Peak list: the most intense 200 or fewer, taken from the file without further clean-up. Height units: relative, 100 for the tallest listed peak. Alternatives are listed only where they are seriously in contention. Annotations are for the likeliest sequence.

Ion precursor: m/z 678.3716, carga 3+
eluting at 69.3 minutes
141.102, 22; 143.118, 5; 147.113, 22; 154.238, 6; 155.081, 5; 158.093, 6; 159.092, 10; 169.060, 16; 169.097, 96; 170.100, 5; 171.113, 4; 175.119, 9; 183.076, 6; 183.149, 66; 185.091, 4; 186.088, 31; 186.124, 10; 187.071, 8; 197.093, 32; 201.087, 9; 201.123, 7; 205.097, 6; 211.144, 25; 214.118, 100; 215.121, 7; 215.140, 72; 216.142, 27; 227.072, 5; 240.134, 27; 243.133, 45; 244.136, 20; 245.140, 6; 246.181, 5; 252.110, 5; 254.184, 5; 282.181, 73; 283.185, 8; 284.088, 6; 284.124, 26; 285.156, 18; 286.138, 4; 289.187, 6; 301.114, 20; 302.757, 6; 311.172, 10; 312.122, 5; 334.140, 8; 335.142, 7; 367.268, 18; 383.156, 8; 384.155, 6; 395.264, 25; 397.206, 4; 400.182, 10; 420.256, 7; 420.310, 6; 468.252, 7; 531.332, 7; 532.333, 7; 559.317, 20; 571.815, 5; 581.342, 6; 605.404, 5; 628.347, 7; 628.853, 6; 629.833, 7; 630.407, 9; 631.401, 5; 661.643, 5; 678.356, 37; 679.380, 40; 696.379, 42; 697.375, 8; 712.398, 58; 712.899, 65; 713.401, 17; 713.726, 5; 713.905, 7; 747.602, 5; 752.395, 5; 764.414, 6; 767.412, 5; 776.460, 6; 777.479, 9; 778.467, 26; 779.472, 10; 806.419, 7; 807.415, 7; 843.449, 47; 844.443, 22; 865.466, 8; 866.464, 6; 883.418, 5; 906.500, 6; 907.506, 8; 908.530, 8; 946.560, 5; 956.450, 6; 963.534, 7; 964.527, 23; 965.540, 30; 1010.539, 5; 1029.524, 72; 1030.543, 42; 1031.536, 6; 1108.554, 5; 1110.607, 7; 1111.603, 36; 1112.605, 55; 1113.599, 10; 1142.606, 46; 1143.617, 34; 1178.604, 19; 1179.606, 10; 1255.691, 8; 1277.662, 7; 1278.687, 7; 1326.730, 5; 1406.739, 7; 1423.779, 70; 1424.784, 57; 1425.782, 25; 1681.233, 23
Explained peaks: y1 (147.113) | y2 (246.181) | y6 (559.317) | y7 (696.379) | y8 (843.449) | y9 (1029.524) | y10 (1142.606) | y10++ (571.815) | y11 (1255.691) | y11++ (628.347) | y12 (1326.730) | y13 (1423.779) | y13++ (712.398) | b2 (214.118) | b3 (285.156) | b4 (400.182) | b2-NH3 (197.093) | b4-NH3 (383.156) | a2 (186.124) | internal IPA (282.181) | internal ADP (284.124) | internal NAD (301.114) | internal IPAI (395.264) | internal ADPI (397.206) | internal PAIIW (581.342) | internal PIPAII (605.404) | imm W (159.092) | b2 M+1 (215.121) | internal IPA M+1 (283.185) | y11++ M+1 (628.853) | y13++ M+1 (712.899) | y13++ M+2 (713.401) | y13++ M+3 (713.905) | y10 M+1 (1143.617) | y13 M+1 (1424.784) | y13 M+2 (1425.782)
Peptide call: VNADPIPAIIWFHNGAAVK, probability 0.99
Modified residues: none | Molecular formula: C96H145N25O24 | Precursor error: +1.7 ppm | Share of listed intensity explained: 44% | Cleavages seen: 13 of 18 | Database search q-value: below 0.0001 | Order not shown by the fragments: V1-N2, P5-I6, N14-A17

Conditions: The sample was prepared from Drosophila melanogaster. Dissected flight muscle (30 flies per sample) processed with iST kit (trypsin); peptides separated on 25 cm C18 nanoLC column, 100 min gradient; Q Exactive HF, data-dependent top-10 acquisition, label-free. Conditions of this sample: material: flight muscle. Digest: trypsin. Instrument used: Q Exactive HF. Fragmentation used: HCD.